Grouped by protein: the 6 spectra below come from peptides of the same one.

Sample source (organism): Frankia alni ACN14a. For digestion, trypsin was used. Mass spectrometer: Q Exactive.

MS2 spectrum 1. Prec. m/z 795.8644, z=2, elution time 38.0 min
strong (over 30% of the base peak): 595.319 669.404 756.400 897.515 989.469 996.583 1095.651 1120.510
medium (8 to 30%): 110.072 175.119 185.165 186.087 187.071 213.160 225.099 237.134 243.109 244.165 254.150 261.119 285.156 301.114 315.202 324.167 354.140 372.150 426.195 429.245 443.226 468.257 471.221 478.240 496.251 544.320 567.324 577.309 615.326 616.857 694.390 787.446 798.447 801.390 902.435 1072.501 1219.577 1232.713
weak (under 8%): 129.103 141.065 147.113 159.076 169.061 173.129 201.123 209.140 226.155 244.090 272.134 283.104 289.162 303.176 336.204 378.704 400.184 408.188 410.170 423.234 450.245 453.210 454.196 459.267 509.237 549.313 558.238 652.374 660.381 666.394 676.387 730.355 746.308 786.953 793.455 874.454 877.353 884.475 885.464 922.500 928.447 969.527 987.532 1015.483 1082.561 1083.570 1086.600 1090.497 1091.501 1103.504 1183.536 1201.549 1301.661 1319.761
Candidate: ADGQVMSTADWNAPK
Est. probability: 99%
Interpreted peaks:
ion	m/z
y1-H2O	129.10
y1	147.11
a2	159.08
b2-H2O	169.06
b2	187.07
y2-H2O	226.16
b3	244.09
y2	244.17
GQV internal	285.16
DGQ internal	301.11
y3	315.20
b4-H2O	354.14
b4	372.15
DGQV internal	400.18
y4	429.25
a5	443.23
b5-H2O	453.21
b5-NH3	454.20
b5	471.22
y5	615.33
y6	730.36
y7	801.39
y8	902.44
y9	989.47
y10	1120.51
y11	1219.58
Probable co-eluting peptide: GTLSHVVVEPIAVNR (2+, m/z 795.95): y1 175.12, y2 289.16, y4 459.27, b5 496.25, b6 595.32, y6 669.40, b7 694.39, b8 793.46, y7 798.45, y8 897.52, b9 922.50, y9 996.58, y10 1095.65, y11 1232.71

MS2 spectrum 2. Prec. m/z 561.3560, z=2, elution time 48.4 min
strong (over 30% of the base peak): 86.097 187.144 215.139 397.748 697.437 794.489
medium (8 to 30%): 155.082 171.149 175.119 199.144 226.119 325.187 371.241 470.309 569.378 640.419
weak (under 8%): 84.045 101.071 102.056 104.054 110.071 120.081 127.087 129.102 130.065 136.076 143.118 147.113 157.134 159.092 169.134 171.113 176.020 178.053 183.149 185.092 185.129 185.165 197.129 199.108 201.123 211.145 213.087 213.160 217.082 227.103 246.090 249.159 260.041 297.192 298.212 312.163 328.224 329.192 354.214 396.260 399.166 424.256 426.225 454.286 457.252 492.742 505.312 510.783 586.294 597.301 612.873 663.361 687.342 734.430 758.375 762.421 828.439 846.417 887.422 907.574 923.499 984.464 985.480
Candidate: TLLPGAVVPVR
Est. probability: 99%
Interpreted peaks:
ion	m/z
imm. L/I	86.10
PG-CO internal	127.09
AV-CO internal	143.12
PG internal	155.08
AV internal	171.11
VV-CO internal	171.15
y1	175.12
LP-CO internal	183.15
a2	187.14
b2-H2O	197.13
VV internal	199.14
LP internal	211.15
b2	215.14
PGA internal	226.12
PGAV internal	325.19
b3	328.22
y3-NH3	354.21
y3	371.24
y8²⁺	397.75
PGAVV internal	424.26
y9²⁺	454.29
y4	470.31
y5	569.38
y6	640.42
y7	697.44
y8	794.49
y9	907.57

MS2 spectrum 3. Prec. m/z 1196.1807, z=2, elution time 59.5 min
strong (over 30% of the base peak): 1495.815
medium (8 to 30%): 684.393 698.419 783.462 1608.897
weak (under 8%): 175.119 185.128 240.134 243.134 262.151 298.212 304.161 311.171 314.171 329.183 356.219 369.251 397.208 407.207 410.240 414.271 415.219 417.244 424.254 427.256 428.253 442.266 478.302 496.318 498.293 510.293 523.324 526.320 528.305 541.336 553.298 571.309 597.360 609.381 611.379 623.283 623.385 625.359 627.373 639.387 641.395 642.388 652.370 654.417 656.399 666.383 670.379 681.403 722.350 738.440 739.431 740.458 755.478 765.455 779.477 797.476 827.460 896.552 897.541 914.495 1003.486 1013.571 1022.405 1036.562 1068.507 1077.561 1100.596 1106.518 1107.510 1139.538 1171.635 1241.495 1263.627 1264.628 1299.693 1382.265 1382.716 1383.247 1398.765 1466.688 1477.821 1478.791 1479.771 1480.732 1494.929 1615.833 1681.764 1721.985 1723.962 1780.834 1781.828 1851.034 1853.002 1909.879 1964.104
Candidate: VGVTALELLPVQASVSEPALLER
Est. probability: 99%
Interpreted peaks:
ion	m/z
y1	175.12
AL internal	185.13
LE internal	243.13
ALL internal	298.21
y2	304.16
ALE internal	314.17
GVTA internal	329.18
LEL internal	356.22
b5-H2O	410.24
TALE internal	415.22
y3	417.24
ALEL internal	427.26
b5	428.25
b6-H2O	523.32
b6	541.34
a7	642.39
b7-H2O	652.37
b7	670.38
y6-NH3	681.40
y6	698.42
b8-H2O	765.46
b8	783.46
y7	827.46
b9	896.55
y8	914.50
y9	1013.57
y10	1100.60
y11	1171.64
y12	1299.69
y13	1398.77
y14-H2O	1477.82
y14-NH3	1478.79
y14	1495.82
y15	1608.90
y16	1721.99
y17	1851.03
y18	1964.10

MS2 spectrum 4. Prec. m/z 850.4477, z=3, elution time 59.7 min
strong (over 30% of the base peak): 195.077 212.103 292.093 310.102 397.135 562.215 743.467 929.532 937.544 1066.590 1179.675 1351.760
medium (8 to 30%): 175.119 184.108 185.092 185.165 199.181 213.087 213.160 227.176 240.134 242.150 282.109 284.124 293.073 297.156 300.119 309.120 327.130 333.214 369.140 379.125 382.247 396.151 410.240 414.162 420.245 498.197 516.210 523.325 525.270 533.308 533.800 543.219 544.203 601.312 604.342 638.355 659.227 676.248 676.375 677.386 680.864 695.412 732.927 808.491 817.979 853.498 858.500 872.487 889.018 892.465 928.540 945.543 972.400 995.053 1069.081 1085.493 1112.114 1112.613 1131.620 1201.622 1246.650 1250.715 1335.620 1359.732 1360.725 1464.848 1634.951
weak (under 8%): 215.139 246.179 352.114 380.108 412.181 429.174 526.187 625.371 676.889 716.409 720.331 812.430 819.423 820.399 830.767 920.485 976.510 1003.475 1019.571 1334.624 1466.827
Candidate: NPDSFDPAAGLLTAIHADPLLSSVK
Est. probability: 99%
Interpreted peaks:
ion	m/z
a2	184.11
PD-CO internal	185.09
b2-NH3	195.08
LL-CO internal	199.18
b2	212.10
PD internal	213.09
LT internal	215.14
LL internal	227.18
PAA internal	240.13
AGL internal	242.15
y2	246.18
PDS-H2O internal	282.11
DPA internal	284.12
PAAG internal	297.16
PDS internal	300.12
b3-H2O	309.12
b3-NH3	310.10
b3	327.13
y3	333.21
b4-H2O	396.15
b4-NH3	397.14
PAAGL internal	410.24
b4	414.16
y4	420.25
PAAGLL internal	523.33
y10²⁺	533.80
b5-H2O	543.22
b5-NH3	544.20
PDSFD internal	562.22
b6-NH3	659.23
y14²⁺	732.93
y7	743.47
y24³⁺	812.43
y16²⁺	817.98
y17²⁺	853.50
y8	858.50
y18²⁺	889.02
y19-H2O²⁺	928.54
y9	929.53
y19²⁺	937.54
b10	972.40
y20²⁺	995.05
y10	1066.59
b11	1085.49
y22²⁺	1112.11
y22²⁺ isotope	1112.61
y11	1179.68
y12	1250.72
y13	1351.76
y14	1464.85
y16	1634.95

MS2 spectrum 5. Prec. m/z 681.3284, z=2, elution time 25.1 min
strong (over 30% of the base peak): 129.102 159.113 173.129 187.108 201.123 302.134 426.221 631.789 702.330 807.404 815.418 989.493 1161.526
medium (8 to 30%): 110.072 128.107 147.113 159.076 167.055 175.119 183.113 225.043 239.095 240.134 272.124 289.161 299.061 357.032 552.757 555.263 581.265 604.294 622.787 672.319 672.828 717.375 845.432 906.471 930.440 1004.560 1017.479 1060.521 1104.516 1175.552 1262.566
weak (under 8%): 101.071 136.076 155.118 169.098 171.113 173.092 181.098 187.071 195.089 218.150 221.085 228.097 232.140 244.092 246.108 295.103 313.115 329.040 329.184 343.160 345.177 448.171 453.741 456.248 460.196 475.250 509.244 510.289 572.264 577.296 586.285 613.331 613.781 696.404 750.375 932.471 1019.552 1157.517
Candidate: VTGSSDLFEHGGR
Est. probability: 99%
Interpreted peaks:
ion	m/z
imm. H	110.07
TG internal	159.08
a2	173.13
y1	175.12
b2-H2O	183.11
HG internal	195.09
b2	201.12
TGS-H2O internal	228.10
y2	232.14
b3-H2O	240.13
TGS internal	246.11
y3	289.16
y6-NH3²⁺	343.16
b4	345.18
y4	426.22
y9²⁺	509.24
y10²⁺	552.76
y5	555.26
y11-H2O²⁺	572.26
y11²⁺	581.27
y12-H2O²⁺	622.79
y12²⁺	631.79
precursor-H2O²⁺	672.32
y6	702.33
y7	815.42
y8	930.44
y9	1017.48
y10	1104.52
y11	1161.53
y12	1262.57
Probable co-eluting peptide: SVDAGSQIEQEAK (2+, m/z 681.33): y1 147.11, b2 187.11, y2 218.15, b3 302.13, y4 475.25, y5 604.29, y6 717.38, y7 845.43, y8 932.47, y9 989.49, y10 1060.52, y11 1175.55

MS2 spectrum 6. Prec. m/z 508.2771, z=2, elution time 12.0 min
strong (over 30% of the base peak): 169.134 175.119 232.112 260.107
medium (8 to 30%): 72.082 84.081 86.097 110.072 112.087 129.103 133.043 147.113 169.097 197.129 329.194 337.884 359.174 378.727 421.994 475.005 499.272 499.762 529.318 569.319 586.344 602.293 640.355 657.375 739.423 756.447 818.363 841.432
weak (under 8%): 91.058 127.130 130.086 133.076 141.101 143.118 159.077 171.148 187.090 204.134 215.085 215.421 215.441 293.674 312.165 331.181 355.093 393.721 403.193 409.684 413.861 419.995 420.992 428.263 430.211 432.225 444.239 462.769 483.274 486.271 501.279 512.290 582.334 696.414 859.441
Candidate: C[Carbamidomethyl]VVAGPTRR
Est. probability: 99%
Interpreted peaks:
ion	m/z
imm. V	72.08
imm. R-NH3	112.09
a1	133.04
y1	175.12
a2	232.11
b2	260.11
y5²⁺	293.67
y6²⁺	329.19
a3	331.18
b3	359.17
y7²⁺	378.73
y8²⁺	428.26
b4	430.21
precursor-H2O²⁺	499.27
precursor-NH3²⁺	499.76
y4-NH3	512.29
y4	529.32
y5-NH3	569.32
y5	586.34
y6-NH3	640.36
y6	657.38
y7-NH3	739.42
y7	756.45
b8	841.43

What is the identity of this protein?
Glycosyl hydrolase (glgX, Q0RDG1).

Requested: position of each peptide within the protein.
CVVAGPTRR (140-148), VGVTALELLPVQASVSEPALLER (212-234), NPDSFDPAAGLLTAIHADPLLSSVK (366-390), VTGSSDLFEHGGR (441-453), ADGQVMSTADWNAPK (638-652), TLLPGAVVPVR (742-752).

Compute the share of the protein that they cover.
Of the 765 residues in the protein, the peptides cover 96, or 13%.